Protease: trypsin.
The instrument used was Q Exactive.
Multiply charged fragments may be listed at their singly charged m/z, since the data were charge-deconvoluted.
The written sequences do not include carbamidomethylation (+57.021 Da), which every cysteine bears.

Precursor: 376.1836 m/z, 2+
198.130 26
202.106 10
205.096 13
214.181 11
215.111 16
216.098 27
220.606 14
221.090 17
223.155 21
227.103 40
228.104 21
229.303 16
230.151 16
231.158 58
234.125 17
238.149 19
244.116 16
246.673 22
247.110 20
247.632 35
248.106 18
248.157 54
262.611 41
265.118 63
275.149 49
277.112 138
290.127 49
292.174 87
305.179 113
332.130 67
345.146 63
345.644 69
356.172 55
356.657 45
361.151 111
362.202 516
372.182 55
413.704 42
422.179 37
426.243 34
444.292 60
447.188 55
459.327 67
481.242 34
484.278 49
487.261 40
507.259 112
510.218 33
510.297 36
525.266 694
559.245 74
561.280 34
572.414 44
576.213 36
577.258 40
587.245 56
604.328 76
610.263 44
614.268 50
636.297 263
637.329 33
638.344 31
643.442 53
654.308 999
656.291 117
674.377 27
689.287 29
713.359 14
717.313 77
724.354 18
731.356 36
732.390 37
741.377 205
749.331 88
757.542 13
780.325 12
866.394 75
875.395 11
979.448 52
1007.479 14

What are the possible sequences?
PEYGGTK (prob. 98%)

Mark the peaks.
248.157 → y2
305.179 → y3
362.202 → y4
525.266 → y5
654.308 → y6
227.103 → b2
447.188 → b4
230.151 → y2-H2O
507.259 → y5-H2O
636.297 → y6-H2O
587.245 → b6-H2O
216.098 → internal-GGT
221.090 → internal-YG

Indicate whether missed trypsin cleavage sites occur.
There are none.

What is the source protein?
10 kDa heat shock protein, mitochondrial (HSPE1, P61604), residues 74 to 80.

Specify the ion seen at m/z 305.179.
m/z 305.179 corresponds to y3, i.e. the last 3 residues (GTK), charge 1+.